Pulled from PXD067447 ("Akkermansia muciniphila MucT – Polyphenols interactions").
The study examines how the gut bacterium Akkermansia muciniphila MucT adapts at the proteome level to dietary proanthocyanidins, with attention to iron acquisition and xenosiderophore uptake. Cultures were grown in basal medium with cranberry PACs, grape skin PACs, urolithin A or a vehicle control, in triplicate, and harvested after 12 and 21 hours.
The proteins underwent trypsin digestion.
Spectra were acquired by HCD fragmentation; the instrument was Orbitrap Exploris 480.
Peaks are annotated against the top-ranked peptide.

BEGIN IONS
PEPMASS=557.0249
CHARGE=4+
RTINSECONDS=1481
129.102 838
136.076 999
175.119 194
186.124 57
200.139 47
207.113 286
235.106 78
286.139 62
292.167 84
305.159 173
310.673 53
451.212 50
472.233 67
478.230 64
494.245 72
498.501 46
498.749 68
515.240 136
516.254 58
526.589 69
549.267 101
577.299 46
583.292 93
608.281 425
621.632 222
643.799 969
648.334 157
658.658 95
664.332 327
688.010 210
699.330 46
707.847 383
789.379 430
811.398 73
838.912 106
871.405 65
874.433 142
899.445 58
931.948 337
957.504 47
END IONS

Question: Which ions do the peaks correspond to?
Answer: y1+ at 175.12; y4++ at 305.16; y6++ at 451.21; y7++ at 515.24; y8++ at 608.28; y9++ at 643.80; y10++ at 707.85; y10+++ at 472.23; y11++ at 789.38; y11+++ at 526.59; y12++ at 838.91; y13++ at 874.43; y13+++ at 583.29; y14++ at 931.95; y14+++ at 621.63; y15+++ at 664.33; y15++++ at 498.50; y16+++ at 688.01; b2+ at 235.11; b4+ at 478.23; b5+ at 549.27; b6+ at 648.33; b7+ at 811.40; y10-NH3++ at 699.33; a2+ at 207.11; AK internal at 200.14; DAV internal at 286.14; YK internal at 292.17; immonium Y at 136.08; y15++++ M+1 at 498.75

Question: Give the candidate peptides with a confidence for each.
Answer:
1. YAKDAVYKAWQYEYRDR (very high)